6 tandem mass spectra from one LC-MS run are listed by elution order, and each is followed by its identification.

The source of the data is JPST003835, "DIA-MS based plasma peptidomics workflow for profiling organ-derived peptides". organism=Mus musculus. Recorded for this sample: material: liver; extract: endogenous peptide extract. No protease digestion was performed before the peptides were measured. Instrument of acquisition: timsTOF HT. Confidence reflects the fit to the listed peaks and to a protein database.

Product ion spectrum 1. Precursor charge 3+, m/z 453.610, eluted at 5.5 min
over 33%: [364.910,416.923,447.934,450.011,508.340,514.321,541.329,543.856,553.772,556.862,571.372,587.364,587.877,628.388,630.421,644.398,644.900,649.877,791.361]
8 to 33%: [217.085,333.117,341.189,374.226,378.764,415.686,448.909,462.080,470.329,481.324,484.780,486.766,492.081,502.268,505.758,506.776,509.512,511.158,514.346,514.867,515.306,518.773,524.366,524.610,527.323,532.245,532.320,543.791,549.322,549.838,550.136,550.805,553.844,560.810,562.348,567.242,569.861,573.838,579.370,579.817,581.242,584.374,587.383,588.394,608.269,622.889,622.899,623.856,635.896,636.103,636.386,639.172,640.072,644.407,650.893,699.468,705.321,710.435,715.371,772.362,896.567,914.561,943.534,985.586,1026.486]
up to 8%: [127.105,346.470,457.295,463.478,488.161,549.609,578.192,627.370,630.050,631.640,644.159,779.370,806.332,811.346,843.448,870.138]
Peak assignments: 374.226 y3, 447.934 parent-NH3^3, 484.780 b9-NH3^2, 508.340 y8^2, 514.346 TRKK internal, 541.329 b10-NH3^2, 543.856 y9^2, 549.838 b10^2, 587.364 y10^2, 630.421 y5, 644.398 y11^2, 985.586 b9
Plausible peptides:
1. ANSATRKKKLLE (confidence 99%)
Molecular formula: C58H107N19O18
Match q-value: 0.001

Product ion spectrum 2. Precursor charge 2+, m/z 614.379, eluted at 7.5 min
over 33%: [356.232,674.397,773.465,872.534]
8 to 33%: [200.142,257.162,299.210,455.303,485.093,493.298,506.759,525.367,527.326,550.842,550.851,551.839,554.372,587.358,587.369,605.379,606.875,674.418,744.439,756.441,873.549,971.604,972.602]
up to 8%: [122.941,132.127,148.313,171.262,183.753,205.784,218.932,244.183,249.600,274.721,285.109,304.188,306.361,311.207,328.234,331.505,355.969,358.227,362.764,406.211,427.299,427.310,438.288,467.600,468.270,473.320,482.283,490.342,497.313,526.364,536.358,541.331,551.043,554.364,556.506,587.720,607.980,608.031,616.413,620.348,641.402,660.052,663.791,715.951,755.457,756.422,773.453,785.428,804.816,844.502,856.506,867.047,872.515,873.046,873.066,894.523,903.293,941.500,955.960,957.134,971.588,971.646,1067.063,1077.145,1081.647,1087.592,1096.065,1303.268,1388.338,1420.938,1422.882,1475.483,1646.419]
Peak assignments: 200.142 AK internal, 257.162 b3, 299.210 y3-H2O, 328.234 a4, 356.232 b4, 455.303 b5, 473.320 y4, 536.358 b6-H2O, 541.331 b12^2, 554.364 b6, 587.358 y6, 605.379 parent-H2O^2, 641.402 b7, 674.397 y7, 755.457 y8-H2O, 756.441 y8-NH3, 773.465 y8, 872.534 y9, 894.523 b10-NH3, 971.604 y10, 972.602 y10 13C, 1081.647 b12
Plausible peptides:
1. GAKVVVSGGRGLK (confidence 99%)
Molecular formula: C53H98N18O15
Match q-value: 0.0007

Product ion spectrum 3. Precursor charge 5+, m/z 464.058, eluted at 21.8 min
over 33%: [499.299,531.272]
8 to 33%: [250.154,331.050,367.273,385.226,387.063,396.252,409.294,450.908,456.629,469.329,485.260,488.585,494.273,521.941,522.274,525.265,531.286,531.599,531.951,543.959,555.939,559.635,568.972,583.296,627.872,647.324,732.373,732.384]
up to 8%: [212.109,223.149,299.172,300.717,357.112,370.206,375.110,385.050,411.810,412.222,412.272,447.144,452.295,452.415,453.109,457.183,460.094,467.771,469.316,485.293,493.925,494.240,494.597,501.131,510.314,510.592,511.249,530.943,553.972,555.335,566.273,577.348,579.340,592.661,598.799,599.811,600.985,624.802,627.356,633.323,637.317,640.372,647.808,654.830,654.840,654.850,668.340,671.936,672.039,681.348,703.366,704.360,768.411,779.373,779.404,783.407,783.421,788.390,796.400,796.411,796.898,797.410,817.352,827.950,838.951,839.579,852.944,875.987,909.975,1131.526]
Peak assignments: 250.154 y4^2, 299.172 b3, 370.206 b4, 385.226 y3-NH3, 467.771 b9^2, 485.260 y12^3, 488.585 b13^3, 499.299 y4, 531.272 b14^3, 568.972 b15^3, 627.356 y10^2, 732.373 b13^2, 796.400 b14^2, 796.898 b14^2 13C, 852.944 b15^2
Plausible peptides:
1. [Acetyl]-AGKAHRLSAEERDQLLPNLR (confidence 90%)
Molecular formula: C98H166N34O31
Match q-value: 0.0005

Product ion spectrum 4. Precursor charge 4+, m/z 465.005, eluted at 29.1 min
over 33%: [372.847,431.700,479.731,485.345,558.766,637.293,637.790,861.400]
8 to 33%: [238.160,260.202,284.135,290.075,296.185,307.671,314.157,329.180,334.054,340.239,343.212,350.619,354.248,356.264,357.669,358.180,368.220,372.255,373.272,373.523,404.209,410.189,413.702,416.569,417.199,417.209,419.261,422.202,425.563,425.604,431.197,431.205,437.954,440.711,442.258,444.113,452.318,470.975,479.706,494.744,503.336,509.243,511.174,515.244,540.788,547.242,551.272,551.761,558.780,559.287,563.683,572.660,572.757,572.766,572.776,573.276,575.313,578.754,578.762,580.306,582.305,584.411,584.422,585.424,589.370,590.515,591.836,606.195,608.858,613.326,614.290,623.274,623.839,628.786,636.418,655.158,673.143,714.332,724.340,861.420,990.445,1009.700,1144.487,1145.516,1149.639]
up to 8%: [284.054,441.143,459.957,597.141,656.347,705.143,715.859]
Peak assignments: 314.157 a3, 354.248 PKK internal, 357.669 b6^2, 422.202 b7-H2O^2, 431.205 b7^2, 479.731 b8^2, 485.345 y4, 572.766 b9^2, 584.411 y5, 628.786 b10-NH3^2, 637.293 b10^2, 637.790 b10^2 13C, 714.332 b6, 861.400 b7
Plausible peptides:
1. HFGRSEFPWEVPKKL (confidence 90%)
Molecular formula: C89H129N23O21
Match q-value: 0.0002

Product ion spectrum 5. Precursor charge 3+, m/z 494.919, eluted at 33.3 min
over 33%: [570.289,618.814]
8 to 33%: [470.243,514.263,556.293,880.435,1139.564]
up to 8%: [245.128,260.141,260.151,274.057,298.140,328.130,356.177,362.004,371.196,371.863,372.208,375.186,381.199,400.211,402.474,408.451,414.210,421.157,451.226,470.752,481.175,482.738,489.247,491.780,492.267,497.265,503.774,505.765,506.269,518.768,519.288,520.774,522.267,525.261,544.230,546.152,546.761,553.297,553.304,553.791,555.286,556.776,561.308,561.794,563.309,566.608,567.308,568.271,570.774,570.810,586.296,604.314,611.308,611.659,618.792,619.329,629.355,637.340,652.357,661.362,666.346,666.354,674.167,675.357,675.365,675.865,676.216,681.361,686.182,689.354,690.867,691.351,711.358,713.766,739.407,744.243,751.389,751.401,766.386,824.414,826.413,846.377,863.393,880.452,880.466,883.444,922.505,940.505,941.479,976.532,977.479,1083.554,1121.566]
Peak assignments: 245.128 PF internal, 260.141 b2, 298.140 AEP internal, 356.177 b3-H2O, 470.243 b8^2, 489.247 parent-NH3^3, 505.765 b9^2, 555.286 y10^2, 570.289 b10^2, 618.814 b11^2, 666.354 b12-H2O^2, 675.357 b12^2, 689.354 b6, 826.413 b7, 1121.566 b10-H2O, 1139.564 b10
Plausible peptides:
1. MKNPFAHLAEPLD (confidence 99%)
Molecular formula: C67H103N17O19S
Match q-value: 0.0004

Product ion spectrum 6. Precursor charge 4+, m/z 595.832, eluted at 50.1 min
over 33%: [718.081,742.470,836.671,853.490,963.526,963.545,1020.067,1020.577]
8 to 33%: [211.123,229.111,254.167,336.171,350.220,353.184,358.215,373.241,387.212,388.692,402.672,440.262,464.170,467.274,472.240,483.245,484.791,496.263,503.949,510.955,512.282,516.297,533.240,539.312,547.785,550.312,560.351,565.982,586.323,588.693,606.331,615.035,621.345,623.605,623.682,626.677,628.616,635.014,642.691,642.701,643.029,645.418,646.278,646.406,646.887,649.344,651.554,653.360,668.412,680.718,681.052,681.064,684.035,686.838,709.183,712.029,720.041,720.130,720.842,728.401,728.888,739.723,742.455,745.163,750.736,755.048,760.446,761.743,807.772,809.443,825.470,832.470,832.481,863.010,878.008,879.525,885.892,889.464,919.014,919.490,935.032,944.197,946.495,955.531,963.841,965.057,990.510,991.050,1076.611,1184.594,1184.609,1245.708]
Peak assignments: 358.215 y3-H2O, 440.262 y7^2, 512.282 b5, 623.682 y15^3, 642.691 y16^3, 643.029 y16^3 13C, 645.418 y5, 718.081 y18^3, 742.470 y6, 760.446 y13^2, 853.490 y14^2, 879.525 y7, 935.032 y15^2, 963.526 y16^2, 963.545 y8-NH3, 1020.067 y17^2, 1020.577 y17^2 13C, 1076.611 y18^2
Plausible peptides:
1. PMILGYWNVRGLTHPIRMLL (confidence 90%)
Molecular formula: C111H178N30O24S2
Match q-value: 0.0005